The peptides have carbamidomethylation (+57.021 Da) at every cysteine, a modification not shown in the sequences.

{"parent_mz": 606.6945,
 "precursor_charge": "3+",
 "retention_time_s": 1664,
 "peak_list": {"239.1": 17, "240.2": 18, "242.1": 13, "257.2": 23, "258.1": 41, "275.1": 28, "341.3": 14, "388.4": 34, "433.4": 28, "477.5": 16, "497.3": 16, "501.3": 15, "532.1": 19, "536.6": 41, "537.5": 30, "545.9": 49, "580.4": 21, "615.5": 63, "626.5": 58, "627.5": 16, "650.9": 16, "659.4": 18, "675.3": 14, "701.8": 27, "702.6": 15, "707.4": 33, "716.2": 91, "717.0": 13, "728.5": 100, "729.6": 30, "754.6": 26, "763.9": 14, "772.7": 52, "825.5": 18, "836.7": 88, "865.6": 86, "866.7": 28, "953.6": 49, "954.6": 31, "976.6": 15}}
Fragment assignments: {"257.2": "y2-H2O or a2", "275.1": "y2", "388.4": "y3", "433.4": "y7 2+", "477.5": "b8 2+", "497.3": "y8 2+ or b4", "545.9": "b9 2+", "615.5": "y5", "626.5": "b5", "627.5": "b5 13C", "659.4": "b11 2+", "716.2": "b12 2+", "728.5": "y6", "729.6": "y6 13C", "754.6": "b6", "772.7": "b13 2+", "825.5": "b7", "836.7": "b14 2+", "865.6": "y7", "866.7": "y7 13C", "953.6": "b8", "954.6": "b8 13C", "976.6": "y8-NH3"}
Best match: RKVIEQAQHINLLQK
Posterior probability: 99%
Modifications: none
Molecular formula: C80H140N26O22
Monoisotopic mass: 1817.0636 Da
Precursor error: -1.0 ppm
Explained intensity: 73%

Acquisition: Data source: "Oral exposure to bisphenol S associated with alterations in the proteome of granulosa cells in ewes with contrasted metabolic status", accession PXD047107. The sample analysed here came from Ovis aries. Conditions of this sample: strain: Ile-de-France; material: granulosa cells from preovulatory follicles; fraction: gel band 4. The proteins had been digested by trypsin. The mass spectrometer was LTQ Orbitrap Velos. Expect fragment mass errors of up to 0.5 m/z.